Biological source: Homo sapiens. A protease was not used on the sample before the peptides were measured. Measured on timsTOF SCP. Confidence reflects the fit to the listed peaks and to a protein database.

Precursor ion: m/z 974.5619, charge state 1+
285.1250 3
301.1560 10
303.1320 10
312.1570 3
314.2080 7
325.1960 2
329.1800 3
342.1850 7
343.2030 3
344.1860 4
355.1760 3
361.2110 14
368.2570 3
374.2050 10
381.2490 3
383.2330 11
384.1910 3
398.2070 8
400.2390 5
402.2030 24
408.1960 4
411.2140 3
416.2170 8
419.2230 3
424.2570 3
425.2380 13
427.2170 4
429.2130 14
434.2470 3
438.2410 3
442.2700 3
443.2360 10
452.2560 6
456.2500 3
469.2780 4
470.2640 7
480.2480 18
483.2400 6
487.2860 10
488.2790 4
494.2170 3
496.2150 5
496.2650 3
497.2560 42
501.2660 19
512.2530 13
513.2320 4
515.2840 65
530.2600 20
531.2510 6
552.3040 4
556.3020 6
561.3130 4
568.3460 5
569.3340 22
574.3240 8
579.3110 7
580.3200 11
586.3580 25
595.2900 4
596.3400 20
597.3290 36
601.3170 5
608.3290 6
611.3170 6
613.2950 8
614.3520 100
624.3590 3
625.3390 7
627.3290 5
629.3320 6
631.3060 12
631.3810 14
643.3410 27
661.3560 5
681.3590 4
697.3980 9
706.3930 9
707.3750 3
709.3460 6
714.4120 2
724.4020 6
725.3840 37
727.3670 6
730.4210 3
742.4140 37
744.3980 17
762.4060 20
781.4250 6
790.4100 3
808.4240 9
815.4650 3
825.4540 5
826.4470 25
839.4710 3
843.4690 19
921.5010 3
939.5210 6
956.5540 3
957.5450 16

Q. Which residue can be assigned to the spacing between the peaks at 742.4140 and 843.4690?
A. With a residue mass of 101.0477, threonine (T) matches the gap of 101.0550.

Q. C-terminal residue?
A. That is leucine or isoleucine (L/I).

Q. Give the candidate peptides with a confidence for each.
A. VLTSNVQTI
Probability: 0.99
Next best: none in contention

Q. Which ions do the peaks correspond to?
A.
285.1250,int TSN-H2O
301.1560,int SNV
303.1320,int TSN
314.2080,b3
329.1800,int VQT
342.1850,int NVQ
343.2030,y3-H2O
361.2110,y3
383.2330,b4-H2O
402.2030,int TSNV
416.2170,int LTSN
429.2130,int SNVQ
442.2700,y4-H2O
487.2860,a5
515.2840,b5
574.3240,y5
586.3580,a6
596.3400,b6-H2O
597.3290,b6-NH3
614.3520,b6
643.3410,y6-H2O
661.3560,y6
714.4120,a7
724.4020,b7-H2O
725.3840,b7-NH3
742.4140,b7
744.3980,y7-H2O
762.4060,y7
815.4650,a8
825.4540,b8-H2O
826.4470,b8-NH3
843.4690,b8
956.5540,p-H2O
957.5450,p-NH3

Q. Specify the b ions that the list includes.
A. b3, b5, b6, b7 and b8.